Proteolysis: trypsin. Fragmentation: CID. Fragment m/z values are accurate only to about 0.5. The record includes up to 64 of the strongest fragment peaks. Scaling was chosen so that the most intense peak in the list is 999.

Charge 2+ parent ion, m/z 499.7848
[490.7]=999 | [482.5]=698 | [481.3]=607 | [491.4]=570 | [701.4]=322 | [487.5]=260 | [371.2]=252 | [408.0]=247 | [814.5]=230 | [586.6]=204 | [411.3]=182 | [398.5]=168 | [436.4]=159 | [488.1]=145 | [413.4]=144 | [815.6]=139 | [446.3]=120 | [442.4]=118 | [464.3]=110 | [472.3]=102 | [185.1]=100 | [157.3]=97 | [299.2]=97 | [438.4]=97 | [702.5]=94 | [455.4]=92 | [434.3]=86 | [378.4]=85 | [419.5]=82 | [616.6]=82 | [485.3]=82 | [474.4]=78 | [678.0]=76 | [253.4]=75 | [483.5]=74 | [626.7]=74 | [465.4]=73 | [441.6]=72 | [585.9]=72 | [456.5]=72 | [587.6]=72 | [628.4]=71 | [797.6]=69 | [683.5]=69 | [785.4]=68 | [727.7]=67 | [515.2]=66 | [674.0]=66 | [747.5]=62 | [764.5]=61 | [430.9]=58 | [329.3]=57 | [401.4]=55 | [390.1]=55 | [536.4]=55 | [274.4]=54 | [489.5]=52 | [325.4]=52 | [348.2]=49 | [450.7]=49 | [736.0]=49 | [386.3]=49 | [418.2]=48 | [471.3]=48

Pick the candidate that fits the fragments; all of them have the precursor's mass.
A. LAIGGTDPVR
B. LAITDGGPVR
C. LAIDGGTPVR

C

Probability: 98%
Fragment assignments:
a2 or y1-H2O	157.3
b2	185.1
y2	274.4
y3	371.2
y8^2+	408.0
b4	413.4
y4-NH3	455.4
y4	472.3
precursor-H2O^2+	490.7
y6	586.6
y6 isotope	587.6
b7	628.4
y7-H2O	683.5
y7	701.4
y7 isotope	702.5
y8	814.5
y8 isotope	815.6